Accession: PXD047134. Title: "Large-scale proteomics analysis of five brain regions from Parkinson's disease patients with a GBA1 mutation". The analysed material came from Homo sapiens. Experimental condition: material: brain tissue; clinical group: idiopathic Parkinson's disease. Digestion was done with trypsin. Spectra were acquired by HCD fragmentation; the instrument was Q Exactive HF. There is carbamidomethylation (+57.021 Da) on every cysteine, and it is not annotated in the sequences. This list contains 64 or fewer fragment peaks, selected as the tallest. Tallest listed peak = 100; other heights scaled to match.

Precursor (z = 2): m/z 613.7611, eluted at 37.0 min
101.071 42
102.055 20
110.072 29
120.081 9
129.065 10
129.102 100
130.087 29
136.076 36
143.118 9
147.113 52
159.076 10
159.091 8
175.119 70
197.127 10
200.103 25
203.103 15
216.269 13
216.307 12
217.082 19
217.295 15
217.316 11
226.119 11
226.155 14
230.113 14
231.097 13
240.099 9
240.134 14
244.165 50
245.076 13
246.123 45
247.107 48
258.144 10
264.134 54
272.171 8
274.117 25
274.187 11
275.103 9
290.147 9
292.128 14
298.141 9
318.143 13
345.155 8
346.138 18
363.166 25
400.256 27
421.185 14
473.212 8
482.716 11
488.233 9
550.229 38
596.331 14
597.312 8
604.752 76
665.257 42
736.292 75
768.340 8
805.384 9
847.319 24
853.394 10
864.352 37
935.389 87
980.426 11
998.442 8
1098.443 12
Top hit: QYAQADEMDR
Assignment confidence: 99%
Mods: none | Chemical formula: C49H75N15O20S | Share of listed intensity explained: 53% | Bond coverage: 9 of 9 | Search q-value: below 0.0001 | Protein: Nesprin-1 (SYNE1, Q8NF91) | Location: 699-708 | Protein's organism: Homo sapiens | Precursor neutral mass: 1225.508 Da
Ion assignments: 175.119 = y(1), 290.147 = y(2), 421.185 = y(3), 550.229 = y(4), 665.257 = y(5), 736.292 = y(6), 864.352 = y(7), 935.389 = y(8), 1098.443 = y(9), 292.128 = b(2), 363.166 = b(3), 847.319 = y(7)-17, 274.117 = b(2)-18, 275.103 = b(2)-17, 345.155 = b(3)-18, 346.138 = b(3)-17, 473.212 = b(4)-18, 101.071 = a(1), 264.134 = a(2), 604.752 = precursor-18^2+, 200.103 = internal-AQ, 217.082 = internal-DE-28, 245.076 = internal-DE, 102.055 = immonium E, 136.076 = immonium Y